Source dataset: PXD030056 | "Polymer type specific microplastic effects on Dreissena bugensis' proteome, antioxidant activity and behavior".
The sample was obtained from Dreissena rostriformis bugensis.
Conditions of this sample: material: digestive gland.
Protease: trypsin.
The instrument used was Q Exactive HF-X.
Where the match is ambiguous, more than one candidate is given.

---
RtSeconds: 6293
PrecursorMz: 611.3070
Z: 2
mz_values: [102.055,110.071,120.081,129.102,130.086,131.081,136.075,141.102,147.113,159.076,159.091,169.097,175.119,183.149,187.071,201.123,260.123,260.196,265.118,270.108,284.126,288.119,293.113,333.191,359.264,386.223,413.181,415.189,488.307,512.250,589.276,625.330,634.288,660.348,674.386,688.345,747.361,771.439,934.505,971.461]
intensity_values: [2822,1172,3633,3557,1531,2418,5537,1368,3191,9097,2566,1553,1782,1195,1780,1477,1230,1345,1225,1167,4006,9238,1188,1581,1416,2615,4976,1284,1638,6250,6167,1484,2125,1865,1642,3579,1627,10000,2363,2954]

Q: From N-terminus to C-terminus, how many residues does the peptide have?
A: 10 residues.

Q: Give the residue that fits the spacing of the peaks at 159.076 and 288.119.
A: Subtraction gives 129.043, which matches the residue mass of glutamate (E) (129.043).

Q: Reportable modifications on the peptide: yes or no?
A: No modification to report.

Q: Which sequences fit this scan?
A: {"TGEYPWEVIK": "probable, 90%"}

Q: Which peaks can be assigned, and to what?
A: 102.055: Imm-E, 129.102: y_1-H2O, 130.086: y_1-NH3, 131.081: a_2, 136.075: Imm-Y, 147.113: y_1, 159.076: b_2, 159.091: Imm-W, 187.071: internal GE, 260.123: a_3, 260.196: y_2, 265.118: internal EY-CO, 270.108: b_3-H2O, 288.119: b_3, 293.113: internal EY, 359.264: y_3, 386.223: y_6++, 413.181: internal PWE, 488.307: y_4, 512.250: internal PWEV, 625.330: internal PWEVI, 674.386: y_5, 771.439: y_6, 934.505: y_7